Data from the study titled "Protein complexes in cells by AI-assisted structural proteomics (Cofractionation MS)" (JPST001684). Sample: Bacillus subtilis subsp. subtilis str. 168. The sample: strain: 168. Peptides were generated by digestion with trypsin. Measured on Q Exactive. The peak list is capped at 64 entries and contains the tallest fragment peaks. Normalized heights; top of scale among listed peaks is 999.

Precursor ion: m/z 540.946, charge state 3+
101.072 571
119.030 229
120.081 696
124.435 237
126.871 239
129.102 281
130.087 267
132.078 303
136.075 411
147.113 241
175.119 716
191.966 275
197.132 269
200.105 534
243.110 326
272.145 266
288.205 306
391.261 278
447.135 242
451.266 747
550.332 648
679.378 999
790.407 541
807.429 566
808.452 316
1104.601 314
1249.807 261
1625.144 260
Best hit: NQTEDLLQEVYIR
Confidence: almost certain, 99%
Formula: C70H113N19O25
Theoretical neutral mass: 1619.8155 Da
Explained intensity: 51%
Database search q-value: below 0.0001
Species: Bacillus subtilis
Order not shown by the fragments: N1-Q2, T3-L7
Labelled peaks: y5+ (679.378) | y3+ (451.266) | y1+ (175.119) | y4+ (550.332) | Q immonium (101.072) | y6+ (807.429) | y6-NH3+ (790.407) | Y immonium (136.075) | b2+ (243.110) | y2+ (288.205)